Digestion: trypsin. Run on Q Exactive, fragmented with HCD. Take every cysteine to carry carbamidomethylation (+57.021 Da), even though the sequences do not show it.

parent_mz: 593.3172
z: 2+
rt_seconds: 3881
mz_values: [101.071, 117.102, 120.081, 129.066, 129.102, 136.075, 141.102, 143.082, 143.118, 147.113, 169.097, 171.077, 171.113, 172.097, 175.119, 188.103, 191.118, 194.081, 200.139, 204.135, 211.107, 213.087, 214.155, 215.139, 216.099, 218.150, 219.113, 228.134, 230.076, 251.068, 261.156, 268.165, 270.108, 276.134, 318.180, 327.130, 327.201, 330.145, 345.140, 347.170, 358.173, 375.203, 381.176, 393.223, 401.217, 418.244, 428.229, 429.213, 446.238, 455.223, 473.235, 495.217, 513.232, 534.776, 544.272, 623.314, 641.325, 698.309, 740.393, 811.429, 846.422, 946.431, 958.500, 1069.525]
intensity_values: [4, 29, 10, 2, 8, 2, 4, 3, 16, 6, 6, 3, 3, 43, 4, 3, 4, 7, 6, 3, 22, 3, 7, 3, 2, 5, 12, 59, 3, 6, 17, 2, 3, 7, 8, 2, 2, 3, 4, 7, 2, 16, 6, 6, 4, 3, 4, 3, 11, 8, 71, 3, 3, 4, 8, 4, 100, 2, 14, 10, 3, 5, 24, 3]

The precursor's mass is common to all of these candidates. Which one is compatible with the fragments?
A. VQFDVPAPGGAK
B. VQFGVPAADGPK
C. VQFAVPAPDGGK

It's C: VQFAVPAPDGGK. Matched b and y ions by option: 6 for A, 5 for B and 12 for C.

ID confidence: 0.99
Peak assignments: y7 = 641.325 | y5 = 473.235 | b2 = 228.134 | y10 = 958.500 | b2-NH3 = 211.107 | y3 = 261.156 | b3 = 375.203 | internal-AV-CO = 143.118 | y8 = 740.393 | internal-FA = 219.113 | b4 = 446.238 | y9 = 811.429 | F immonium = 120.081 | y5-H2O = 455.223 | y1-H2O = 129.102 | y6 = 544.272 | internal-FAV = 318.180 | internal-QFA = 347.170 | internal-QF = 276.134 | a2 = 200.139 | internal-PA = 169.097 | internal-PAPD = 381.176 | y1 = 147.113 | y11-H2O++ = 534.776 | internal-FA-CO = 191.118 | internal-PA-CO = 141.102 | y7-H2O = 623.314 | Q immonium = 101.071 | b4-H2O = 428.229 | b4-NH3 = 429.213 | internal-PDG = 270.108 | y11-NH3 = 1069.525 | internal-PAPDGG = 495.217 | y2 = 204.135 | internal-DGG = 230.076 | internal-PD = 213.087 | a4 = 418.244 | internal-AV = 171.113 | b3-NH3 = 358.173 | internal-PDGG = 327.130 | internal-AVP = 268.165